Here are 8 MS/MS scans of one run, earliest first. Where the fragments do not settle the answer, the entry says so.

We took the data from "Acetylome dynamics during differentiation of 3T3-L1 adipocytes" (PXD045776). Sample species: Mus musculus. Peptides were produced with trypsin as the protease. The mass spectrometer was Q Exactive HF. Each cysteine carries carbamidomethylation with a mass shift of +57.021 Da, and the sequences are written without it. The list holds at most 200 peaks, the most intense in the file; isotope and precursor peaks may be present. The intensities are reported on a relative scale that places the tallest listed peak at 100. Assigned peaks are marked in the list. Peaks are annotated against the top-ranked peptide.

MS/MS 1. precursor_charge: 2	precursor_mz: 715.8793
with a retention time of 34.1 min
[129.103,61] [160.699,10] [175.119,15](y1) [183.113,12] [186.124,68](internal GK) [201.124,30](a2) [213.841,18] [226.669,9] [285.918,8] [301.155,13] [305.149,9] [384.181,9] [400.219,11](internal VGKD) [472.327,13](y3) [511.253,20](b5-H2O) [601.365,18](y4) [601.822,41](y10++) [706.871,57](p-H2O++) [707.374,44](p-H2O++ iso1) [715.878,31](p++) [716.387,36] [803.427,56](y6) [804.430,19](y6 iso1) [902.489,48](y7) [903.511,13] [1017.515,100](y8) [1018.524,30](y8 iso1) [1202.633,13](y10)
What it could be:
1) EVGKDVSDEK[Propionyl]LR: 85%
Modified residues: propionylation on K10
Calculated monoisotopic mass: 1429.7413 Da
Species: Mus musculus

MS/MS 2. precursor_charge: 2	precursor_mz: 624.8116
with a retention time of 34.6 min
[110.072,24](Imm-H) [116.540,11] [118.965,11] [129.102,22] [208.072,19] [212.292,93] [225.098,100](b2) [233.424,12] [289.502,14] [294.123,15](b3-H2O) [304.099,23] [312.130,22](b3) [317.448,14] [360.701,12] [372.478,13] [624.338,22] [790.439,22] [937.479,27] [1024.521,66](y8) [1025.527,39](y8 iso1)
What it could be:
1) SHSFCSVVK[Acetyl]R: 85%
Modified residues: acetylation on K9
Calculated monoisotopic mass: 1247.6081 Da
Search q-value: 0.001
Species: Mus musculus
Termini: one end was not made by the enzyme

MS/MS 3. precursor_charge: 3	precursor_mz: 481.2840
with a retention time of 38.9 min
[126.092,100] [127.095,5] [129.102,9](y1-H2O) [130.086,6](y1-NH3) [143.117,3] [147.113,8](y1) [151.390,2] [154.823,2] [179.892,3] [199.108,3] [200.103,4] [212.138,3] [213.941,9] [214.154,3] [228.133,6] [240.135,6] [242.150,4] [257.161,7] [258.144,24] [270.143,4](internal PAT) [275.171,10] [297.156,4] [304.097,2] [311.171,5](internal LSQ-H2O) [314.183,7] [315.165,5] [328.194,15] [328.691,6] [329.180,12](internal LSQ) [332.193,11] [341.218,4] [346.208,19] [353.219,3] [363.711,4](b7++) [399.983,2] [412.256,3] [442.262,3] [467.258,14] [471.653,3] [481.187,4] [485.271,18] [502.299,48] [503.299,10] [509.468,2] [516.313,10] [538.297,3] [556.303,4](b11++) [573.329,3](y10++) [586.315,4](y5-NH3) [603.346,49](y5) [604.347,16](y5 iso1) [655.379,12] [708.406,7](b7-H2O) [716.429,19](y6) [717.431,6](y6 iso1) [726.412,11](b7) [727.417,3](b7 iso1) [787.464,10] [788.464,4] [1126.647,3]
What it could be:
1) KPATLSQIGTNK[Propionyl]K: 35%

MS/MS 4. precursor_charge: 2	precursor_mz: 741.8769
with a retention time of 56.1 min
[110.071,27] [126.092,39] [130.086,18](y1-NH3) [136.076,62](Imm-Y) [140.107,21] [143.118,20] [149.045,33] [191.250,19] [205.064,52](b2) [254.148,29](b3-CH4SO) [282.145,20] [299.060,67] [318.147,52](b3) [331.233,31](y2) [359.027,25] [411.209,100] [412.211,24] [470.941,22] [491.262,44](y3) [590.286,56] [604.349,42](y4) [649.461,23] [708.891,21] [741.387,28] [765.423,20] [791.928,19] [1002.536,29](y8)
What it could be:
1) M[Oxidation]GLYNGQVLCK[Propionyl]K: 85%
2) M[Oxidation]GLYNGQVLCKK[Propionyl]: 5%
Same sequence; the site is what is uncertain.
Modified residues: oxidation on M1 and propionylation on K11
Calculated monoisotopic mass: 1481.7371 Da
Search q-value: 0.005
Species: Mus musculus
Termini: one end was not made by the enzyme

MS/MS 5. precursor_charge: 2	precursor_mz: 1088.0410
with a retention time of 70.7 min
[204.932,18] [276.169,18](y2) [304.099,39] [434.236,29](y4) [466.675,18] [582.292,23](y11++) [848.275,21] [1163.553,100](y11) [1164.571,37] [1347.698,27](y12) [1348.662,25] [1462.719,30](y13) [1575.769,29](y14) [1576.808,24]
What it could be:
1) EATQAVLDK[Propionyl]PETLSSDASTR: 35%

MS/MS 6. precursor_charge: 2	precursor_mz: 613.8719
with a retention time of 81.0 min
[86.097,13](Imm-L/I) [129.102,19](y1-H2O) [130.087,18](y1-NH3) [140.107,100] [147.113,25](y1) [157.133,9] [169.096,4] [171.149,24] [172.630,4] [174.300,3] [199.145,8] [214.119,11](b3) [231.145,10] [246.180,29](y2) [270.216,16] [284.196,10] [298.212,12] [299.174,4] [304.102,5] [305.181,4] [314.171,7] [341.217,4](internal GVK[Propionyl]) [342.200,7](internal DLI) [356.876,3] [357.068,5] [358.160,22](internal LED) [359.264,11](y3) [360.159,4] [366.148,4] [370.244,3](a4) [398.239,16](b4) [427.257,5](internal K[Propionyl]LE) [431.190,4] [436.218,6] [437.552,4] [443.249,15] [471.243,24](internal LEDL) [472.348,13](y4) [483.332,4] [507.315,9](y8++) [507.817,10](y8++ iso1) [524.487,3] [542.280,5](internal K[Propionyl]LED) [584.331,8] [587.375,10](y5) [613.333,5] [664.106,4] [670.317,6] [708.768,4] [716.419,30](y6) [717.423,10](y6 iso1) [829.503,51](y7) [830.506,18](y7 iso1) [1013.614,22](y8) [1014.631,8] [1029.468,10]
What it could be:
1) GGVK[Propionyl]LEDLIVK: 90%
Modified residues: propionylation on K4
Calculated monoisotopic mass: 1225.7282 Da
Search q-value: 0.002
Species: Mus musculus
Termini: one end was not made by the enzyme

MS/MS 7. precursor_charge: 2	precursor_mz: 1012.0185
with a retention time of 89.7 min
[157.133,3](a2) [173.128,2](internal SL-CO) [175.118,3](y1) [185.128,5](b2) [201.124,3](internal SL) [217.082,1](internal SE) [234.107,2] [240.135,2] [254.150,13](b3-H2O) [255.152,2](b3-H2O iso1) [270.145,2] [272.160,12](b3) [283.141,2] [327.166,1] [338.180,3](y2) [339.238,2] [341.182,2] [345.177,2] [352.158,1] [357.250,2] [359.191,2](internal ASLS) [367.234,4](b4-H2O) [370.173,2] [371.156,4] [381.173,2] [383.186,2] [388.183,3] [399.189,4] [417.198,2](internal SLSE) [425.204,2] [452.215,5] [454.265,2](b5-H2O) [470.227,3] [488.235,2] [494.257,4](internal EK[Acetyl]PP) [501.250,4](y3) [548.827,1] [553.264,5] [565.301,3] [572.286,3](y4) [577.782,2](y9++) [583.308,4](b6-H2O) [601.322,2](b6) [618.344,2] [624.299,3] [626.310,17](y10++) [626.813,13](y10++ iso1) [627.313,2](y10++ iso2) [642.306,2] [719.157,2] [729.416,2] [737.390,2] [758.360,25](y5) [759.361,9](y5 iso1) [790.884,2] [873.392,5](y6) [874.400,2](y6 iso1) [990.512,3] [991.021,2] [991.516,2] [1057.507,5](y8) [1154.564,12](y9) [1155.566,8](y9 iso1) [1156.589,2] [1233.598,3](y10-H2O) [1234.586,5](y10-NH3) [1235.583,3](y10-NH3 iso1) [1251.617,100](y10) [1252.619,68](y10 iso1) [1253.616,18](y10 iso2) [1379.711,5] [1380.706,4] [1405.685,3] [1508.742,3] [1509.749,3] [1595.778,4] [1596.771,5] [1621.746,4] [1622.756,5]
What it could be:
1) LASLSEK[Acetyl]PPAIDWAYYR with an M+1 precursor: 99%
Modified residues: acetylation on K7
Calculated monoisotopic mass: 2021.0258 Da
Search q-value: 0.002
Species: Mus musculus

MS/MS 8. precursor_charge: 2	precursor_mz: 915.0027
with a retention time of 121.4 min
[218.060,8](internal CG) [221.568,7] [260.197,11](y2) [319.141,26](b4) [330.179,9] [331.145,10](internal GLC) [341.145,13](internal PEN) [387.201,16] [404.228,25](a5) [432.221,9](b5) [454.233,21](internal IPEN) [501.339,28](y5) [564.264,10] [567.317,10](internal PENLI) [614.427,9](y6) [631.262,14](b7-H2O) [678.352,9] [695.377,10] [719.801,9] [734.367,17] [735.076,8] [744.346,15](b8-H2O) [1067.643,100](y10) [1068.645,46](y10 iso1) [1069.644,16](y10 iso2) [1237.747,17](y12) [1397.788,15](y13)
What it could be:
1) GGFGLCGIPENLIGALLK: 90%
Modified residues: only the fixed ones
Calculated monoisotopic mass: 1827.9917 Da
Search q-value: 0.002
Species: Mus musculus
Termini: one end was not made by the enzyme